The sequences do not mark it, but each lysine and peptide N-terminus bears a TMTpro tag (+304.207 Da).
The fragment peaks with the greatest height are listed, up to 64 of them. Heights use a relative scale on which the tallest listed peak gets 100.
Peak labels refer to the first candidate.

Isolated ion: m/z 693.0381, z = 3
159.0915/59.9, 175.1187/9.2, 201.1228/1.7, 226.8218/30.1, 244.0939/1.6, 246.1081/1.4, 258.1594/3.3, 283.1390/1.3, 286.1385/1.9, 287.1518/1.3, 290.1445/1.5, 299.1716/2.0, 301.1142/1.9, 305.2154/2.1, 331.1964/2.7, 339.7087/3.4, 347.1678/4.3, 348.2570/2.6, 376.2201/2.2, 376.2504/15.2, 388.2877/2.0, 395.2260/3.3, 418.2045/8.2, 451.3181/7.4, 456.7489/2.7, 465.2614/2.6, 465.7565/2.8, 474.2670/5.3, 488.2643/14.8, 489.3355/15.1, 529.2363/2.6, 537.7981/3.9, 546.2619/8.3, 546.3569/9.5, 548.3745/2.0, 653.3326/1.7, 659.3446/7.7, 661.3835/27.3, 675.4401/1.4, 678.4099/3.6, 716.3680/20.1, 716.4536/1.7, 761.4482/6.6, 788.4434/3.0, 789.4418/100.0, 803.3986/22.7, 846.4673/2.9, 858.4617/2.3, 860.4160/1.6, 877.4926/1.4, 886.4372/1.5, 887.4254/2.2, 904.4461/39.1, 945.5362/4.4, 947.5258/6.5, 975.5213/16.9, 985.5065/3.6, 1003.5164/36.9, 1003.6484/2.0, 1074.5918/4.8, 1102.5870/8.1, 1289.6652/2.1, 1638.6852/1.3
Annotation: 175.12 is y1 +R, 290.14 is y2 +D, 347.17 is y3 +G, 418.20 is y4 +A, 546.26 is y5 +Q, 659.34 is y6 +L, 716.37 is y7 +G, 803.40 is y8 +S, 904.45 is y9 +T, 1003.52 is y10 +V, 1102.59 is y11 +V, 376.25 is b1 +A, 489.34 is b2 +I, 546.36 is b3 +G, 661.38 is b4 +D, 789.44 is b5 +Q, 975.52 is b6 +W, 1074.59 is b7 +V, 529.24 is y5-NH3, 886.44 is y9-H2O, 887.43 is y9-NH3, 985.51 is y10-H2O, 348.26 is a1, 761.45 is a5, 947.53 is a6, 201.12 is VT internal, 244.09 is DQ internal, 246.11 is TSG internal, 286.14 is IGD internal, 299.17 is GLQ internal, 301.11 is GDQ internal, 159.09 is W immonium, 305.22 is intact tag
Best match: AIGDQWVVTSGLQAGDR
Posterior probability: 99%
PTMs: only the fixed ones | Monoisotopic mass: 2076.0925 Da | Precursor error: +0.0 ppm | Matched intensity: 79%

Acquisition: The sample was digested using trypsin. Mass spectrometer: Orbitrap Fusion Lumos.